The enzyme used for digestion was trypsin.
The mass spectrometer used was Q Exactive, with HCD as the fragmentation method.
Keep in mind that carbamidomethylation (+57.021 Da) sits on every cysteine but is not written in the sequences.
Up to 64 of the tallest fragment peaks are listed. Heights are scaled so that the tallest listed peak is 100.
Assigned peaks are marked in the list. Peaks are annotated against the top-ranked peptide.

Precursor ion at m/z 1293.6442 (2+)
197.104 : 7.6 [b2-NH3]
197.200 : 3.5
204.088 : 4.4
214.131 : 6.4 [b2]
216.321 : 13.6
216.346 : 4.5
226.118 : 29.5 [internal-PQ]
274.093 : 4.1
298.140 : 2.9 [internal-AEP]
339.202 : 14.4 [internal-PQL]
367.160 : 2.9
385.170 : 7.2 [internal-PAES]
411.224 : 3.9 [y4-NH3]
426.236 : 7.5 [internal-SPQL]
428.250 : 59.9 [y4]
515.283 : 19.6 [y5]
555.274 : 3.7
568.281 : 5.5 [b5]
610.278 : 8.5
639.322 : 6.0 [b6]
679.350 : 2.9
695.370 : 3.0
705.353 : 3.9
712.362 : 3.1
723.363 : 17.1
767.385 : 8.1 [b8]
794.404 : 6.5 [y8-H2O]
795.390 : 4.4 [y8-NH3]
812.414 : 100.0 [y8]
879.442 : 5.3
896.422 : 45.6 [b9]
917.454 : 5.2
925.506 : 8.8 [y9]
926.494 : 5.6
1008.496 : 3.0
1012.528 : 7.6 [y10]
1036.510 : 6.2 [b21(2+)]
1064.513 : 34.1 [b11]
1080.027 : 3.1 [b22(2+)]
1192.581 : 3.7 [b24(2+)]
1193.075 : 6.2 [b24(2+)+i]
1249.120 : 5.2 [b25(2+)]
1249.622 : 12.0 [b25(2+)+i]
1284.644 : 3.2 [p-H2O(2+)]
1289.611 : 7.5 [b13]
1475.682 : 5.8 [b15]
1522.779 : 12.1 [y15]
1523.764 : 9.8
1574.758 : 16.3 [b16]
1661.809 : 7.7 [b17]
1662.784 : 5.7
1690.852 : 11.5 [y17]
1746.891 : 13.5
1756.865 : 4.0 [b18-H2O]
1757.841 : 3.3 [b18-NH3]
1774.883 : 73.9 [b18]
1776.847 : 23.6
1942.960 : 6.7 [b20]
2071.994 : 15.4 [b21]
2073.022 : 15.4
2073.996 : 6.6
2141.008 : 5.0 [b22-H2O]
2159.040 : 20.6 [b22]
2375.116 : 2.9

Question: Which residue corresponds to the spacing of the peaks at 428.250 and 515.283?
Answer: Peak-to-peak difference 87.033; matches serine (S), residue mass 87.032.

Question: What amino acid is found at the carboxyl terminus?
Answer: Alanine, written A.

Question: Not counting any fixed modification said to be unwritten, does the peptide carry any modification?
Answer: The answer is no.

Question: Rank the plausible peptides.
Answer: GRPQEAGAEPAPQGEVSLPAESPQLA 0.99

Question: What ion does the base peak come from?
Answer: The ion observed at m/z 812.414 is y8. It represents the last 8 residues (PAESPQLA), charge 1+.

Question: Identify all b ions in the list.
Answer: b2, b5, b6, b8, b9, b11, b13, b15, b16, b17, b18, b20, b21, b22, b24 and b25.